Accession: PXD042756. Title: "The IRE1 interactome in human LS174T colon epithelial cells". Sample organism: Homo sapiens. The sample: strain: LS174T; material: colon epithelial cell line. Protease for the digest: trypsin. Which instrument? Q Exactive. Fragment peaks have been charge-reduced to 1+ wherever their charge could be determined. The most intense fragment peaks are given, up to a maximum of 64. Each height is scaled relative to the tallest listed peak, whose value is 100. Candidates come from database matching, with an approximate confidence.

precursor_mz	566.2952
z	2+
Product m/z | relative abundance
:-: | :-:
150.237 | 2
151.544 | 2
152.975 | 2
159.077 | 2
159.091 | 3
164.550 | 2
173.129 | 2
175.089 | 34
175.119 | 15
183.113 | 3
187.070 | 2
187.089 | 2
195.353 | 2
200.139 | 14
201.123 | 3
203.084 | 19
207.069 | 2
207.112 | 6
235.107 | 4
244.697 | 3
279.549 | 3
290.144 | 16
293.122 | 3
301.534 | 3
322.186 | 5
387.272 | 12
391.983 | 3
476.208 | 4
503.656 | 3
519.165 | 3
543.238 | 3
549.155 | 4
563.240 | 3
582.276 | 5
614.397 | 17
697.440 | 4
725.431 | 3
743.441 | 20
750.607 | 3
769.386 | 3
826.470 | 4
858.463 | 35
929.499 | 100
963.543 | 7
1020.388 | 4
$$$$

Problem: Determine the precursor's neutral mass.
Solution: In daltons, 1130.576, from (m/z − 1.00728) × 2.

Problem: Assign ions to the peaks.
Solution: 929.50 (y8), 858.46 (y7), 175.09 (a2), 743.44 (y6), 203.08 (b2), 614.40 (y5), 175.12 (y1), 387.27 (y3), 725.43 (y6-H2O), 187.07 (internal AD), 159.08 (internal AD-CO)

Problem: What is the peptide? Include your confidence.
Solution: AMADENIIVR (prob. 0.99)

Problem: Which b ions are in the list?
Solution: b2.